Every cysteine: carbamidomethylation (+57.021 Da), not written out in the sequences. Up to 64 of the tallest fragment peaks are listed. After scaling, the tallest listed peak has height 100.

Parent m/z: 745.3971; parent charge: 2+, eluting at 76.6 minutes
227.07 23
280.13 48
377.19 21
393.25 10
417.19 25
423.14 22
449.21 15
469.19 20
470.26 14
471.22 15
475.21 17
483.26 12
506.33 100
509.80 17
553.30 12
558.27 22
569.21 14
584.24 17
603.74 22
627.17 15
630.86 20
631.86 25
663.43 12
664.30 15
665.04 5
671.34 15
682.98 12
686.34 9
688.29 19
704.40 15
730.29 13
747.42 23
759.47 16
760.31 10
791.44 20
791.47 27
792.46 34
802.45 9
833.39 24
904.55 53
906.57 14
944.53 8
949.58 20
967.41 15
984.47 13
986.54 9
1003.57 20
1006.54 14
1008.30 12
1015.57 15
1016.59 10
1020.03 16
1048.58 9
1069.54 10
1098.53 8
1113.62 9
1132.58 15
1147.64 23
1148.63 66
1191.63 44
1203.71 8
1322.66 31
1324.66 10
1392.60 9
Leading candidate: DNIDQIEGVLFVK
Est. probability: 0.99
Not ruled out: none in contention
Modified residues: none | Formula: C67H108N16O22 | Calculated mass: 1488.7824 Da | Error: -1.9 ppm | Explained intensity: 24% | Cleavages seen: 6 of 12 | Observed mass: 1488.780 Da | Order not shown by the fragments: D1-N2, D4-Q5, E7-V9, F11-K13
Annotation:
mz,ion
393.25,y3
470.26,internal-IDQI
471.22,internal-NIDQ
506.33,y4
569.21,b5-NH3
630.86,y11(2+)
791.47,y7
904.55,y8
984.47,b9
1015.57,y9-NH3
1147.64,y10

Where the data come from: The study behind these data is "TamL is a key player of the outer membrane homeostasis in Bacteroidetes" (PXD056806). In terms of species, the sample is from Flavobacterium johnsoniae. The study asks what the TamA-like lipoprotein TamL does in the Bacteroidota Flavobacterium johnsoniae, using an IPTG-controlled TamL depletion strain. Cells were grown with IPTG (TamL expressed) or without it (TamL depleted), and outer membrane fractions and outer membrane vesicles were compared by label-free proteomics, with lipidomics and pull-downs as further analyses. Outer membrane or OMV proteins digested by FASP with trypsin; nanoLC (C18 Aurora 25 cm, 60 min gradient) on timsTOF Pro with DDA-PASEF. Sample conditions: medium: CYE medium. Proteolysis was carried out with trypsin. Spectrometer: timsTOF Pro.